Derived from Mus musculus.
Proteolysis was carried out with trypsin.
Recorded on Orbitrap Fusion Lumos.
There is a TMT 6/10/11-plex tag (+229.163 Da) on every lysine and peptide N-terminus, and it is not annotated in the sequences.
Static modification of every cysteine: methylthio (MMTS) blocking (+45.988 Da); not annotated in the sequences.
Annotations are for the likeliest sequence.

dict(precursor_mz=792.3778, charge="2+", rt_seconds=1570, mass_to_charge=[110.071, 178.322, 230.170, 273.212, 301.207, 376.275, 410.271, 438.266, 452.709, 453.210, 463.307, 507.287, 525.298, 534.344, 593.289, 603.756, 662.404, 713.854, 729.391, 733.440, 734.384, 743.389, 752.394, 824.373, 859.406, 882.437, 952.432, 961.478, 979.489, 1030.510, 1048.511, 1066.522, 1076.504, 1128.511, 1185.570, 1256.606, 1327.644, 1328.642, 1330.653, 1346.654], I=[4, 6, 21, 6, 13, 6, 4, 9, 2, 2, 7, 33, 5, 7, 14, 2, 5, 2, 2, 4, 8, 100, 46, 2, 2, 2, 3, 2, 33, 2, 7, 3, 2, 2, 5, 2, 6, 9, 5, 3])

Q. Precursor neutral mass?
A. The neutral mass is 1582.741 Da, from (m/z − 1.00728) × 2.

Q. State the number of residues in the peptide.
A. The peptide has 10 residues.

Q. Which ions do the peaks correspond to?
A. 376.275 = y1 +K | 463.307 = y2 +S | 534.344 = y3 +A | 662.404 = y4 +Q | 733.440 = y5 +A | 882.437 = y6 +C | 979.489 = y7 +P | 301.207 = b1 +A | 438.266 = b2 +H | 961.478 = y7-H2O | 1048.511 = y8-H3PO4 | 1185.570 = y9-H3PO4 | 593.289 = y9-H3PO4^2+ | 507.287 = b3-H3PO4 | 824.373 = b6-H3PO4 | 952.432 = b7-H3PO4 | 273.212 = a1 | 410.271 = a2 | 743.389 = prec-H3PO4^2+ | 110.071 = Imm-H | 230.170 = intact tag

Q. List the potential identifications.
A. AHS(ph)PCAQASK (secure, 99%)

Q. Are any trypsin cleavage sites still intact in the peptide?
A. No site was missed.

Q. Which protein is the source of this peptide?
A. Protein transport protein Sec31B (Sec31b, Q3TZ89), residues 507 to 516.

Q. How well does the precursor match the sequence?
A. That is an error of +0.5 ppm, since the calculated m/z is 792.3774.